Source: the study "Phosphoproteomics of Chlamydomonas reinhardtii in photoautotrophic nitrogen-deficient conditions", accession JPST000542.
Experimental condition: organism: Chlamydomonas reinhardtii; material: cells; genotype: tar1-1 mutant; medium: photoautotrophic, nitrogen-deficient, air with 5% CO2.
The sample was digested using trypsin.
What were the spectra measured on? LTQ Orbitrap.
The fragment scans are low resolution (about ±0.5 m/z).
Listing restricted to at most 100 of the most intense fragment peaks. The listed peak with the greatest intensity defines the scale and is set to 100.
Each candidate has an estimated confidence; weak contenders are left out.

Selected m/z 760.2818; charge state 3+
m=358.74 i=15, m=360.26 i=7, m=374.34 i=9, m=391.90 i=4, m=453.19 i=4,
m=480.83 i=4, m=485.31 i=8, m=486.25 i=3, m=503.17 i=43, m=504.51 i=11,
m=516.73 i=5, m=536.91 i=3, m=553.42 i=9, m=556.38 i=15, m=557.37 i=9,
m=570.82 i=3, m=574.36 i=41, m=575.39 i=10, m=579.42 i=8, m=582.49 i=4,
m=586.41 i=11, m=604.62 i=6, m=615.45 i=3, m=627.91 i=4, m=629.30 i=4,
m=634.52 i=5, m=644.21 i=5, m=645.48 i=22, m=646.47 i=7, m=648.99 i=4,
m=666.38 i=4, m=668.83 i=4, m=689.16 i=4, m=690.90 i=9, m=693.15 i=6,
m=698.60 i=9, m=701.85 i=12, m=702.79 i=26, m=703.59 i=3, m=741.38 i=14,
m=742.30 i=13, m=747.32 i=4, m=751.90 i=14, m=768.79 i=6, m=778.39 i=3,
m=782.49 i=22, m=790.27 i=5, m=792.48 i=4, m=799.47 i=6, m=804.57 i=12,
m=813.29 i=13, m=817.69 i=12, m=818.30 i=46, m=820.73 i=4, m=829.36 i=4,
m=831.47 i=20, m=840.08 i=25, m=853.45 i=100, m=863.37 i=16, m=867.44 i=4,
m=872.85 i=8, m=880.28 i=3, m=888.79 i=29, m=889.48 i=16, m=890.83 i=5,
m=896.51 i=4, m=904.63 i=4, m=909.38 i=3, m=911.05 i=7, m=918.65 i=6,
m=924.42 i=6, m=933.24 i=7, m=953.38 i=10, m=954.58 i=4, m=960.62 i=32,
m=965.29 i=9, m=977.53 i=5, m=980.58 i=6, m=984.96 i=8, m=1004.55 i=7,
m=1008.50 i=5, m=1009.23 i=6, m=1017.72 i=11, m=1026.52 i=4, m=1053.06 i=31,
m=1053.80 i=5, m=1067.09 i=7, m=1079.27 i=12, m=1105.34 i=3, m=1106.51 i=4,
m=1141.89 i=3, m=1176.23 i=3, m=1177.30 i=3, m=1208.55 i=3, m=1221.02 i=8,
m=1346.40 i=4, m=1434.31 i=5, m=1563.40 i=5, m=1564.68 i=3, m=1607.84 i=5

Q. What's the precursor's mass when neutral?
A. 2277.824 Da, obtained as 3 × (m/z − 1.00728).

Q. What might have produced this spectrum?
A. GAAC(+57.02)PVGQS(+79.97)DS(+79.97)EDEAAAEQAR
Reliability: very high, 99%

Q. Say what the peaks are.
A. y7²⁺ (358.74), b4 (360.26), y3 (374.34), y4-H2O (485.31), y4-H2O 13C (486.25), y4 (503.17), b6 (556.38), y5 (574.36), y5 13C (575.39), y6 (645.48), y6 13C (646.47), b13-H3PO4²⁺ (668.83), b8 (741.38), b14²⁺ (782.49), b16-H3PO4²⁺ (804.57), b15²⁺ (817.69), b17-H3PO4²⁺ (840.08), b16²⁺ (853.45), b17²⁺ (888.79), b18-H3PO4²⁺ (904.63), b18²⁺ (953.38), y9 or y17²⁺ (960.62), b19²⁺ (1017.72), b20²⁺ (1053.06)

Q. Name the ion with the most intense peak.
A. The peak at m/z 853.45 is b16²⁺: the first 16 residues (GAACPVGQSDSEDEAA), charge 2+.